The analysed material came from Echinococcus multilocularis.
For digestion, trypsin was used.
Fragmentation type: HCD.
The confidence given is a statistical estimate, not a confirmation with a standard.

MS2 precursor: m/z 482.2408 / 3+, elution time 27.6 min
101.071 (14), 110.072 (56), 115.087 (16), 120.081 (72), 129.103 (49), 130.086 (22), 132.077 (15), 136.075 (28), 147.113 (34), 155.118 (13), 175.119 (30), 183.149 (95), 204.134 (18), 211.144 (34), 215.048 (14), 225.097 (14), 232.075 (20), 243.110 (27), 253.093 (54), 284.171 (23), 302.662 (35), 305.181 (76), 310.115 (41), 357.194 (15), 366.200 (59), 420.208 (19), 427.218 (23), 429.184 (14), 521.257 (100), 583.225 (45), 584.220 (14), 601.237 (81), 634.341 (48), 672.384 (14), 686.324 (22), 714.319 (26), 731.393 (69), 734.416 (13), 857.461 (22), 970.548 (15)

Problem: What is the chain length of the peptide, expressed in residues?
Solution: Residues: 14.

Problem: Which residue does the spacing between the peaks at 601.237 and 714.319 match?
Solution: Peak-to-peak difference 113.082; matches leucine or isoleucine (L/I), residue mass 113.084.

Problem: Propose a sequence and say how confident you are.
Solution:
#1 DHGFSGIPITDTGK (99%)

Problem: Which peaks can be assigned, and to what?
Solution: Imm-H = 110.072, Imm-F = 120.081, y1-H2O = 129.103, y1-NH3 = 130.086, y1 = 147.113, internal IP-CO = 183.149, y2 = 204.134, internal IP = 211.144, a2 = 225.097, b2 = 253.093, y3 = 305.181, b3 = 310.115, y7-H2O^2 = 357.194, y7^2 = 366.200, y4 = 420.208, internal PITD = 427.218, internal HGFS = 429.184, y5 = 521.257, b6-H2O = 583.225, b6 = 601.237, y6 = 634.341, a7 = 686.324, b7 = 714.319, y7 = 731.393